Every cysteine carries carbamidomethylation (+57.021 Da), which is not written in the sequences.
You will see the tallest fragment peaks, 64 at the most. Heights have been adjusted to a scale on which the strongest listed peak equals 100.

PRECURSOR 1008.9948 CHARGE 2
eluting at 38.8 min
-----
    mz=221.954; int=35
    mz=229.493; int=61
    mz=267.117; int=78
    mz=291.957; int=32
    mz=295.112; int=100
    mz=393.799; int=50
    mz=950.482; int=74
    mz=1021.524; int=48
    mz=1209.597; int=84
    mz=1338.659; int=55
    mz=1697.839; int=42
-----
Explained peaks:
950.48,y9
1021.52,y10
1209.60,y12
1338.66,y13
295.11,b2
267.12,a2
Best hit: YMIATVEGMAFAGSNDVLK 90%
Formula: C89H141N21O28S2 | Calculated mass: 2015.9696 Da | Precursor error: +2.7 ppm | Share of listed intensity explained: 67% | Cleavages seen: 5 of 18 | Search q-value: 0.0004 | Neutral mass: 2015.975 Da | Residues the ladder does not order: Y1-M2, I3-V6, G8-M9, F11-K19

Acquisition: The sample: organism: Plasmodium falciparum; strain: NF54; extract: streptavidin pull-down of biotinylated proteins; method: nanoLC-MS/MS Orbitrap Exploris 480 DDA positive mode. Proteins were cut into peptides with trypsin. For these spectra the fragmentation method was HCD.